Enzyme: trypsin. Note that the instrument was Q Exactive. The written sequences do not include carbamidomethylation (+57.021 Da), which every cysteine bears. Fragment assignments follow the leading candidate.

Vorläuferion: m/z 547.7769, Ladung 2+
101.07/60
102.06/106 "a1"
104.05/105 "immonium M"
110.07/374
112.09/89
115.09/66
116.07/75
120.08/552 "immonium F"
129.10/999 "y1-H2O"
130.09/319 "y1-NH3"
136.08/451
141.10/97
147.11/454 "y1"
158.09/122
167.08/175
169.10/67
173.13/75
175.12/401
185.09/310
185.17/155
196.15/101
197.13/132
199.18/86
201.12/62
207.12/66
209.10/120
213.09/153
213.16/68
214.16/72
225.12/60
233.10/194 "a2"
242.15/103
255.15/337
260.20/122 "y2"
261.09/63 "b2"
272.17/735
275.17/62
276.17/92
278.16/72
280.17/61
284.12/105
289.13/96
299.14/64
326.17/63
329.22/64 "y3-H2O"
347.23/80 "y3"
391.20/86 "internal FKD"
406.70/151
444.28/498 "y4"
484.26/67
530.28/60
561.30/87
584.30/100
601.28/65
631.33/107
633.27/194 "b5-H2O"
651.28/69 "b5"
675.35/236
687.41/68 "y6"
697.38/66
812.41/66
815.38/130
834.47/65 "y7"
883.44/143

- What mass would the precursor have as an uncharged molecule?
  Evaluating 2 × (m/z − 1.00728) gives 1093.539 Da.

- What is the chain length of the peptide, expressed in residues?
  The peptide is 9 residues long.

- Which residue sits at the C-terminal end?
  Lysine, symbol K.

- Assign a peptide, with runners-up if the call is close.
  EMFKDPSLK (confidence 90%)

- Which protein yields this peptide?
  isopentenyl-diphosphate Delta-isomerase (NCU07719, Q7S8S0), residues 210 to 218.

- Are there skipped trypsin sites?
  Missed after K4; count 1.

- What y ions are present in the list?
  y1, y2, y3, y4, y6 and y7.

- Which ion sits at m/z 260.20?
  You are looking at y2 at m/z 260.20, which corresponds to the last 2 residues (LK), charge 1+.